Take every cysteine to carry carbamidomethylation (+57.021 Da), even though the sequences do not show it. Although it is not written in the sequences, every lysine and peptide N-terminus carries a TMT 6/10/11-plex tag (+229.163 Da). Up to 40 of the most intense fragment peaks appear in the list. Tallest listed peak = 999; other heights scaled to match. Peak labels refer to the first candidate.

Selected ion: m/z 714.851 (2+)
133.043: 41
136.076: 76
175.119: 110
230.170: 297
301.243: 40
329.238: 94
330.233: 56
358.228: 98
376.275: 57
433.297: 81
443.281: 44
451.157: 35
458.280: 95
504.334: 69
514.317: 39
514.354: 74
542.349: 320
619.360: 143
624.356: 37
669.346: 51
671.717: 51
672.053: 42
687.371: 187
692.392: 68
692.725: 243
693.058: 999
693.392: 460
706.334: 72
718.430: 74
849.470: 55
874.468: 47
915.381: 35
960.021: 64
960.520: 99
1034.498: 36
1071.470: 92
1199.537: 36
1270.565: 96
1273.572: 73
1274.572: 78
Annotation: y1+ (175.119), y7+ (915.381), y9+ (1071.470), b1+ (358.228), b3+ (514.317), b6+ (874.468), b7+ (1034.498), a1+ (330.233), precursor-NH3++ (706.334), imm C(cam) (133.043), imm Y (136.076), tag ion (230.170)
Candidate: QGVCSLCYGR
Reliability: highly likely, 90%
Monoisotopic mass: 1427.6852 Da
Intensity explained: 21%
Source protein: DNA-directed RNA polymerase subunit beta' (rpoC, A0A6P1ZI03)
Protein positions: 886-895
Protein's organism: Oceanidesulfovibrio marinus
Order not fixed by the main ion series: G2-V3, C4-L6, Y8-G9

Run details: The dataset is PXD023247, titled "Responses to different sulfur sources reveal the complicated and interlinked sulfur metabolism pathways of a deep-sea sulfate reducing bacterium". The sample was taken from Oceanidesulfovibrio marinus. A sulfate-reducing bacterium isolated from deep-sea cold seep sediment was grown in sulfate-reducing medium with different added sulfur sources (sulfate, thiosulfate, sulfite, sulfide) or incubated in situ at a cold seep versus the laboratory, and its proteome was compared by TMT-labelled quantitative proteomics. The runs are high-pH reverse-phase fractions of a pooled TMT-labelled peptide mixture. Digested with trypsin. Acquisition details: instrument Q Exactive Plus, fragmentation HCD.